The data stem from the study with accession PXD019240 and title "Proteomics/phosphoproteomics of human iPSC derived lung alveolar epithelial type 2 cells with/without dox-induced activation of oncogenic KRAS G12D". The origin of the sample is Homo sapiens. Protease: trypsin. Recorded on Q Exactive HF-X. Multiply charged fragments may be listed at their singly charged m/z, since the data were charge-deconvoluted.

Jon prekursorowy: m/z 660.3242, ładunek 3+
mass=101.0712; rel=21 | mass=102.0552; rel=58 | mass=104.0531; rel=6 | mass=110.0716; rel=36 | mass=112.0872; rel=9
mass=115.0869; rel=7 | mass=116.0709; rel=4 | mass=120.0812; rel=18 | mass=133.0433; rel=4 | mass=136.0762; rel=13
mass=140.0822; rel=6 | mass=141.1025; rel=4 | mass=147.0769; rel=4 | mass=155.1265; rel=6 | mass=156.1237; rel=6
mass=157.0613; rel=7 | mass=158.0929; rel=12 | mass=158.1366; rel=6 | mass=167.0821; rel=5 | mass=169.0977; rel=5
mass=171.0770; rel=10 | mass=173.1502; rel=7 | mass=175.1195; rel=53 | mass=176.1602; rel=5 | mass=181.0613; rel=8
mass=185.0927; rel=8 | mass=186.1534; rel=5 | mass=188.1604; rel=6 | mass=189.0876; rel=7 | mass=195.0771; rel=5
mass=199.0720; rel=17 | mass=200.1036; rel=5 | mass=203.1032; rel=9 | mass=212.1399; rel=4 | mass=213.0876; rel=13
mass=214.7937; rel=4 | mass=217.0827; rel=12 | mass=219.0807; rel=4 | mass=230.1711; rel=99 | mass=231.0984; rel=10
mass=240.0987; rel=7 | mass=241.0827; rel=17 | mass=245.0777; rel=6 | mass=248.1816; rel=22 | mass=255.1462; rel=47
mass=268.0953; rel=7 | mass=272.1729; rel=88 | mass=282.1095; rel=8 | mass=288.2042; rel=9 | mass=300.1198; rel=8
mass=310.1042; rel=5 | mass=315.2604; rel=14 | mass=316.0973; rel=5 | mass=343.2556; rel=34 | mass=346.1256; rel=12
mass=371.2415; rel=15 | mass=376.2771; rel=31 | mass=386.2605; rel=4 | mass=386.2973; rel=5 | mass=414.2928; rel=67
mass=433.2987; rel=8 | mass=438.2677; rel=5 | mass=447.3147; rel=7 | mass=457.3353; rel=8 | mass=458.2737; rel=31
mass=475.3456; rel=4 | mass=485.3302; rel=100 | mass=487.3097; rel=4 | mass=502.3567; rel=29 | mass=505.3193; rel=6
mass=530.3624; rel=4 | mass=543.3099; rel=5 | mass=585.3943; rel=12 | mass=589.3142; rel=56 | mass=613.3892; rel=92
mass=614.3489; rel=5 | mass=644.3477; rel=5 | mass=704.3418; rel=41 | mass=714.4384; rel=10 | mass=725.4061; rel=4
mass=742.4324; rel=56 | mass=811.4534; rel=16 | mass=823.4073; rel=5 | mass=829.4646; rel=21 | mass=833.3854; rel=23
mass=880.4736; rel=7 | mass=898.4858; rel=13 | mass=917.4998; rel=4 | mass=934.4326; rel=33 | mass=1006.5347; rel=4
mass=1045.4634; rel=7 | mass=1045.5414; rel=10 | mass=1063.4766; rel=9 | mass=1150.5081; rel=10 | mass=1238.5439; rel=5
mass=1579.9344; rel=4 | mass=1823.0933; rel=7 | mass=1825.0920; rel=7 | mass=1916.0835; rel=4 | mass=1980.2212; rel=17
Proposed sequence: (tmt)-LAAQESSETEDMSVPR 99%
Elemental formula: C78[13C]4H136N21[15N]O32S
Monoisotopic mass: 1977.9516 Da
Precursor mass error: -0.4 ppm
Species: Homo sapiens
Precursor neutral mass: 1977.951 Da
Order not fixed by the main ion series: none
Identified fragments:
485.33	b3
230.17	cleaved tag
613.39	b4
272.17	y2
414.29	b2
102.06	immonium E
589.31	y5
742.43	b5
175.12	y1
255.15	y2-NH3
704.34	y6
343.26	b1
934.43	y8
458.27	y4
833.39	y7
829.46	b6
101.07	immonium Q
199.07	ES-H2O internal
811.45	b6-H2O
371.24	y3
315.26	a1
213.09	ET-H2O internal
898.49	b7-H2O
585.39	a4
346.13	TED internal
217.08	ES internal
158.09	y1-NH3
231.10	ET internal
1150.51	y10
1045.54	b8
714.44	a5
203.10	ET-CO internal
112.09	immonium R-NH3
1063.48	y9
457.34	a3
1045.46	y9-H2O
189.09	ES-CO internal
104.05	immonium M
245.08	ED internal
200.10	AQ internal
386.30	a2
725.41	b5-NH3
219.08	MS internal